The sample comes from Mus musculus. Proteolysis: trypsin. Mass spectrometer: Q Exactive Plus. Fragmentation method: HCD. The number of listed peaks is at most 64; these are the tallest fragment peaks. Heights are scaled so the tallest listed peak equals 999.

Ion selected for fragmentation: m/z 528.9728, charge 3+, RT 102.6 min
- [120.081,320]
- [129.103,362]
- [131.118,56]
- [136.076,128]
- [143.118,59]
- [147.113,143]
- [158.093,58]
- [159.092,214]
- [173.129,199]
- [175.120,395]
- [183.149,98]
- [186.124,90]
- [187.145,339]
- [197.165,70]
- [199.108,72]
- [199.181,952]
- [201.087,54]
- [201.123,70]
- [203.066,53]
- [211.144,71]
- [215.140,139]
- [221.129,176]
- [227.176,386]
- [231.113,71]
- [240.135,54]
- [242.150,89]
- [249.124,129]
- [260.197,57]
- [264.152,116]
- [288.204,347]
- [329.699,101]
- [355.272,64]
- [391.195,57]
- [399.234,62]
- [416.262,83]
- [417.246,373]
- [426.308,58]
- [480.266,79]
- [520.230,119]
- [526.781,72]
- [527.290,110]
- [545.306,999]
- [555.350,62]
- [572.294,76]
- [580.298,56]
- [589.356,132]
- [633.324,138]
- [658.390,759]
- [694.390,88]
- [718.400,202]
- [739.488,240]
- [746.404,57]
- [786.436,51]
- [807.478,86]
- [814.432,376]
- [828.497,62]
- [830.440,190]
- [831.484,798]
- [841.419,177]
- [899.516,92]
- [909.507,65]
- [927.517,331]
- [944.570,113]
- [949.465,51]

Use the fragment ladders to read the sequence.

Precursor m/z 528.9728 at 3+ works out to 1583.897 Da neutral mass.

y series | from C-terminus | start H2O + H+ (19.018):
y1 175.120: +156.102 = R
y2 288.204: +113.084 = L/I
y3 417.246: +129.042 = E
y4 545.306: +128.060 = Q
y5 658.390: +113.084 = L/I
y7 828.497: +170.107 = a gap that could be A + V, or G + L/I
From the last y ion to the intact peptide (MH+): 756.41 = a gap, left open

b ladder, read from the N-terminal end, beginning with a proton (1.007):
b ion 355.272: +354.265 = a gap, left open
b ion 426.308: +71.036 = A
b ion 555.350: +129.042 = E
b ion 814.432: +259.082 = a gap that could be M + Q
b ion 927.517: +113.085 = L/I

Given the precursor mass, the b ion at 555.350 and the y ion at 828.497 break bonds that are 202.06 apart: a gap that could be A + M, or C + V, or D + S
Given the precursor mass, the b ion at 814.432 and the y ion at 828.497 break bonds that are 57.02 apart: G

From these steps alone: [354.265 Da]AE[202.06 Da]GLLQELR. L is written for L/I.

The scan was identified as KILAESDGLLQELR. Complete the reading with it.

354.265 = KIL (calculated 354.263)
202.06 = SD (calculated 202.059)
Calculated mass 1583.888 Da; observed 1583.897 Da.

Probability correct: 99%
Annotation:
mz,ion
545.306,y(4)
658.390,y(5)
175.120,y(1)
814.432,b(8)
417.246,y(3)
288.204,y(2)
927.517,b(9)
264.152,y(4)-H2O++
527.290,y(4)-H2O
329.699,y(5)++
899.516,a(9)
909.507,b(9)-H2O
355.272,b(3)
828.497,y(7)
555.350,b(5)
399.234,y(3)-H2O
158.093,y(1)-NH3
426.308,b(4)
580.298,y(10)++
786.436,a(8)